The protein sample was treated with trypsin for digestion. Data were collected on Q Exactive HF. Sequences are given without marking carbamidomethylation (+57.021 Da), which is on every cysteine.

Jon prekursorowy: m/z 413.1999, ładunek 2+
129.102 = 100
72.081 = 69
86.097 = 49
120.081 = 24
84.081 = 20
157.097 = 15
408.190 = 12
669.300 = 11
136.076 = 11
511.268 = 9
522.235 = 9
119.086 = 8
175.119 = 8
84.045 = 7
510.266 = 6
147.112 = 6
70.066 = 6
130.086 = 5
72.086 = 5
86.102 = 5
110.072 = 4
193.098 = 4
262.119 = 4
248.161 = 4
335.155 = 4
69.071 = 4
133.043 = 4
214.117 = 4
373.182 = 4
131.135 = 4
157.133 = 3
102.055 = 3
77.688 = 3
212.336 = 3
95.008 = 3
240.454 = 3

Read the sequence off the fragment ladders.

Since the precursor at m/z 413.1999 has charge 2+, its neutral mass is 824.385 Da.

In the y series, reading runs from the C-terminus and begins at water plus a proton (19.018):
y1 147.112: +128.094 = K
y2 248.161: +101.049 = T
y3 408.190: +160.029 = C(+57.02)
y4 522.235: +114.045 = N
y5 669.300: +147.065 = F
Delta mass, final y ion to intact peptide (MH+): 156.09 = a gap, perhaps R, or G + V

These steps get as far as <156.09>FNCTK, leaving the gaps open.

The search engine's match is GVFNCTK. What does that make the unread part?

The gap of 156.09 is GV, calculated 156.090.
Total: 824.385 Da calculated, 824.385 Da from the precursor.

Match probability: 0.99
Ion assignments:
129.102 → a2
72.081 → imm(V)
120.081 → imm(F)
84.081 → imm(K-NH3)
157.097 → b2
408.190 → y3
669.300 → y5
522.235 → y4
147.112 → y1
130.086 → y1-NH3
262.119 → int(FN)
248.161 → y2
335.155 → y5++
133.043 → imm(C(cam))